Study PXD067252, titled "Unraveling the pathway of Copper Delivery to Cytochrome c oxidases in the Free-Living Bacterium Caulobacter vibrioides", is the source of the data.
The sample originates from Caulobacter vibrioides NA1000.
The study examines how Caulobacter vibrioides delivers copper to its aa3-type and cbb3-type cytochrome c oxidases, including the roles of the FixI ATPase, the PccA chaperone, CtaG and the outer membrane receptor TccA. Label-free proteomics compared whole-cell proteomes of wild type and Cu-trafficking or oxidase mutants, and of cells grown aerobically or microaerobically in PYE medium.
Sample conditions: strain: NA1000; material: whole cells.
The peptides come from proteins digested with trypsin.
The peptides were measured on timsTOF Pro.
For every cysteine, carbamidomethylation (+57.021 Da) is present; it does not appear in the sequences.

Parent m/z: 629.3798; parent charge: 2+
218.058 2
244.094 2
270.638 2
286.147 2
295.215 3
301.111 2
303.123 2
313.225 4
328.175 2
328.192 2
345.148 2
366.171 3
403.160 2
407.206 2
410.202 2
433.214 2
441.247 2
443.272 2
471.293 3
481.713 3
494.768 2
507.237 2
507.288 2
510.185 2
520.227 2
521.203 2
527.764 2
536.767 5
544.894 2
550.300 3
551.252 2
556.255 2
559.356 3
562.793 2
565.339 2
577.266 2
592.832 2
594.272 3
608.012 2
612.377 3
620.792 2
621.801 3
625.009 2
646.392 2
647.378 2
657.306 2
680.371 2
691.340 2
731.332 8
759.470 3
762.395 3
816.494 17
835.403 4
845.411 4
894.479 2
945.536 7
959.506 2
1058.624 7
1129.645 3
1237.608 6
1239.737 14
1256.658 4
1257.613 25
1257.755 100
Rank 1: KALEGLSSLIAR
Estimated probability: 99%
Mods: none | Molecular formula: C55H100N16O17 | Calculated mass: 1256.7452 Da | Precursor mass error: -0.1 ppm | Matched intensity: 49% | Bonds covered: 7 of 11 | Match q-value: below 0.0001 | Organism: Caulobacter vibrioides | Observed mass: 1256.745 Da | Order taken from the database: S8-R12
Fragment assignments:
- b3-H2O, 295.215
- b3, 313.225
- y5, 559.356
- y11²⁺, 565.339
- b6, 612.377
- y6, 646.392
- y7, 759.470
- y8, 816.494
- y9, 945.536
- y10, 1058.624
- y11, 1129.645
- prec, 1257.755